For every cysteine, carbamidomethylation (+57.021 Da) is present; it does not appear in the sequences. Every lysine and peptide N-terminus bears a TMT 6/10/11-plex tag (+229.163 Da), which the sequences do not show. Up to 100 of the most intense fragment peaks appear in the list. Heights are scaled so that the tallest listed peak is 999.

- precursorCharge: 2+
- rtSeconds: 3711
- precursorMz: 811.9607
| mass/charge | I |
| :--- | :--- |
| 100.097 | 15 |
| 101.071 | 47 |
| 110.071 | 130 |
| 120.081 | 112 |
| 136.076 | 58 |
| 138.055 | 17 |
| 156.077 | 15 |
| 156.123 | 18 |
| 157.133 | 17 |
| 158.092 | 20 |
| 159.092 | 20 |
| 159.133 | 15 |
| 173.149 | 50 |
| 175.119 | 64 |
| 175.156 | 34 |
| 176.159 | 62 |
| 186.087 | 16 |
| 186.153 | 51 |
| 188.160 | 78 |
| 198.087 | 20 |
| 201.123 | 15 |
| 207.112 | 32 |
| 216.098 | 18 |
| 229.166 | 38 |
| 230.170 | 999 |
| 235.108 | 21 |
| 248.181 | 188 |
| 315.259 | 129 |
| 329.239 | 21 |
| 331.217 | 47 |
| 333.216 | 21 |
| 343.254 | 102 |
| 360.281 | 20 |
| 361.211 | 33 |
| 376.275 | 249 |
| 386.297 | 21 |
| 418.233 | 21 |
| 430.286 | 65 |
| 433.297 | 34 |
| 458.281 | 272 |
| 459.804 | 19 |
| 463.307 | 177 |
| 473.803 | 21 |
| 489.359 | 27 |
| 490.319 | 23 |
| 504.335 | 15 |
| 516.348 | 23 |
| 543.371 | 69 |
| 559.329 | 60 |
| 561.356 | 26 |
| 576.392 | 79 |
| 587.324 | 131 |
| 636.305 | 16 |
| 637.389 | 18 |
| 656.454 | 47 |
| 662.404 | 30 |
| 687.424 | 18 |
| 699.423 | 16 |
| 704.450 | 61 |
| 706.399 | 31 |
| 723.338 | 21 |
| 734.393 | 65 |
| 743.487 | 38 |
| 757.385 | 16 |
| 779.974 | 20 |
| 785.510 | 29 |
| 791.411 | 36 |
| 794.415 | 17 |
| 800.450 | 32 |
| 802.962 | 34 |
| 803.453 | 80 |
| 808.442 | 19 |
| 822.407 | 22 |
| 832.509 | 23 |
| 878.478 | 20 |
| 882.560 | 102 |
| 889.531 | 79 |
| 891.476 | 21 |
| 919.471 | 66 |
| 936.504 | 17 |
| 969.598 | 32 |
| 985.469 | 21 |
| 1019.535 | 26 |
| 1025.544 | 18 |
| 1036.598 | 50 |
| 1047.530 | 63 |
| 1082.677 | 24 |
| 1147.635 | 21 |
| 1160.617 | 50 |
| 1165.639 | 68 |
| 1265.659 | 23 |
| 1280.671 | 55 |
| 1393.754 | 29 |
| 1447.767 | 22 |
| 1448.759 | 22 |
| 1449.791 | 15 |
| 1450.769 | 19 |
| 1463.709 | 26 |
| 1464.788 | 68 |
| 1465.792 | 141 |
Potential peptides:
1) LDEFGQQLSK (prob. 0.99)
Modifications: only the fixed ones | Precursor error: -0.8 ppm | Bond coverage: 9 of 9
Annotation:
- 101.071: immonium Q
- 120.081: immonium F
- 230.170: cleaved tag
- 315.259: a1
- 343.254: b1
- 376.275: y1
- 430.286: a2
- 458.281: b2
- 463.307: y2
- 559.329: a3
- 576.392: y3
- 587.324: b3
- 687.424: y4-NH3
- 704.450: y4
- 706.399: a4
- 734.393: b4
- 791.411: b5
- 802.962: p-H2O++
- 803.453: p-NH3++
- 832.509: y5
- 889.531: y6
- 891.476: a6
- 919.471: b6
- 1019.535: a7
- 1036.598: y7
- 1047.530: b7
- 1147.635: y8-H2O
- 1160.617: b8
- 1165.639: y8
- 1280.671: y9

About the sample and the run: Sample organism: Oreochromis niloticus niloticus. Sample details: fraction: 10. The peptides result from digestion with trypsin. Peptides were fragmented with HCD and the spectra were recorded on Q Exactive.